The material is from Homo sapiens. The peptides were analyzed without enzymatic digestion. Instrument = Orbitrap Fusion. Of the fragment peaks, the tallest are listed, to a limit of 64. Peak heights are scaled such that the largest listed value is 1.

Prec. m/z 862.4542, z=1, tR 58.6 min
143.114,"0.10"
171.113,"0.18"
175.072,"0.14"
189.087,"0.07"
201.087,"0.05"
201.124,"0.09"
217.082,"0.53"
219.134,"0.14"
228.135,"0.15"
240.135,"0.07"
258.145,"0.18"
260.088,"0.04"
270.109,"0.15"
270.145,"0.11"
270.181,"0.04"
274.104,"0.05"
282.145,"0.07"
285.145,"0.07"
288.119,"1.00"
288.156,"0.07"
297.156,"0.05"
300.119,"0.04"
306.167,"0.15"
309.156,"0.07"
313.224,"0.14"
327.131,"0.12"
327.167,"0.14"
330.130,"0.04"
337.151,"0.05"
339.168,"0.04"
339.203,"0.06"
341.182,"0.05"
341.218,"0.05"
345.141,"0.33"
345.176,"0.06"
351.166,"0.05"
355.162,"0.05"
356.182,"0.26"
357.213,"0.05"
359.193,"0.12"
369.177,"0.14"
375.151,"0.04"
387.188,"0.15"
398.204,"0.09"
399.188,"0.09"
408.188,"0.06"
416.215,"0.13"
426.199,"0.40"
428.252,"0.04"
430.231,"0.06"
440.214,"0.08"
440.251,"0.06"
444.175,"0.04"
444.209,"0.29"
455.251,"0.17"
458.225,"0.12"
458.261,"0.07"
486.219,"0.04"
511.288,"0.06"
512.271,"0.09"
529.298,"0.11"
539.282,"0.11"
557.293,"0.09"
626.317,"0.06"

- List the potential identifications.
  SEAVGISSI (confidence 99%)

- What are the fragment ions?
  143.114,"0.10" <unknown>
171.113,"0.18" <internal AV>
175.072,"0.14" <internal SS>
189.087,"0.07" <a2>
201.087,"0.05" <internal EA>
201.124,"0.09" <y2-H2O>
217.082,"0.53" <b2>
219.134,"0.14" <y2>
228.135,"0.15" <internal AVG>
240.135,"0.07" <internal GIS-H2O>
258.145,"0.18" <internal GIS>
260.088,"0.04" <unknown>
270.109,"0.15" <unknown>
270.145,"0.11" <unknown>
270.181,"0.04" <internal VGI>
274.104,"0.05" <unknown>
282.145,"0.07" <unknown>
285.145,"0.07" <unknown>
288.119,"1.00" <b3>
288.156,"0.07" <y3-H2O>
297.156,"0.05" <unknown>
300.119,"0.04" <unknown>
306.167,"0.15" <y3>
309.156,"0.07" <unknown>
313.224,"0.14" <unknown>
327.131,"0.12" <unknown>
327.167,"0.14" <unknown>
330.130,"0.04" <unknown>
337.151,"0.05" <unknown>
339.168,"0.04" <unknown>
339.203,"0.06" <unknown>
341.182,"0.05" <unknown>
341.218,"0.05" <internal AVGI>
345.141,"0.33" <unknown>
345.176,"0.06" <internal GISS>
351.166,"0.05" <unknown>
355.162,"0.05" <unknown>
356.182,"0.26" <unknown>
357.213,"0.05" <internal VGIS>
359.193,"0.12" <a4>
369.177,"0.14" <b4-H2O>
375.151,"0.04" <unknown>
387.188,"0.15" <b4>
398.204,"0.09" <unknown>
399.188,"0.09" <unknown>
408.188,"0.06" <unknown>
416.215,"0.13" <a5>
426.199,"0.40" <b5-H2O>
428.252,"0.04" <unknown>
430.231,"0.06" <unknown>
440.214,"0.08" <unknown>
440.251,"0.06" <unknown>
444.175,"0.04" <unknown>
444.209,"0.29" <b5>
455.251,"0.17" <unknown>
458.225,"0.12" <unknown>
458.261,"0.07" <y5-H2O>
486.219,"0.04" <unknown>
511.288,"0.06" <unknown>
512.271,"0.09" <unknown>
529.298,"0.11" <a6>
539.282,"0.11" <b6-H2O>
557.293,"0.09" <b6>
626.317,"0.06" <b7-H2O>

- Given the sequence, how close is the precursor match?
  The calculated value is m/z 862.4516, and the resulting error is +3.0 ppm.

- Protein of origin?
  Exportin-4 (XPO4, Q9C0E2), residues 339 to 347.

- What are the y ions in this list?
  y2 and y3.

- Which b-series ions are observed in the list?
  b2, b3, b4, b5 and b6.